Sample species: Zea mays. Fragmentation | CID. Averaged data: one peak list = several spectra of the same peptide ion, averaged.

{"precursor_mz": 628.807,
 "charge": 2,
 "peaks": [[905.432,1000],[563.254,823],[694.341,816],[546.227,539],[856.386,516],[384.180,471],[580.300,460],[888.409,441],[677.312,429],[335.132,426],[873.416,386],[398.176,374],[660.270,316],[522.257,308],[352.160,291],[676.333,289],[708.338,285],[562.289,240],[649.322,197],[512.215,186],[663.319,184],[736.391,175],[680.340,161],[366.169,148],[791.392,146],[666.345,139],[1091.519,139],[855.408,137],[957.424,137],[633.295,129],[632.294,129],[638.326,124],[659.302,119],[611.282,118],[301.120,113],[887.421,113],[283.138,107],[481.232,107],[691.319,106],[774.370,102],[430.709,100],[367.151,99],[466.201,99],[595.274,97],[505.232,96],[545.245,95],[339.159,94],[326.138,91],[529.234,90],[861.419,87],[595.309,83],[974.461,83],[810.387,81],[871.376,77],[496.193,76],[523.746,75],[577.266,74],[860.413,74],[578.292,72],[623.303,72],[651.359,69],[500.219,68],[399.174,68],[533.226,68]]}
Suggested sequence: GPQTPVNPNWF [very high, 99%]
Calculated mass: 1255.5986 Da; Explained intensity: 71%; Stretches of unproven order: G1-Q3
Identified fragments: 283.138 b3, 301.120 internal-NW, 326.138 internal-NPN, 352.160 y2, 366.169 b4-18, 367.151 b4-17, 384.180 b4, 398.176 internal-PNW, 399.174 internal-PNW M+1, 466.201 y3, 481.232 b5, 512.215 internal-NPNW, 522.257 internal-PVNPN, 545.245 y4-18, 546.227 y4-17, 562.289 b6-18, 563.254 y4, 580.300 b6, 660.270 y5-17, 666.345 a7, 676.333 b7-18, 694.341 b7, 708.338 internal-PVNPNW, 774.370 b8-17, 791.392 b8, 856.386 y7-17, 873.416 y7, 887.421 b9-18, 888.409 b9-17, 905.432 b9, 957.424 y8-17, 974.461 y8, 1091.519 b10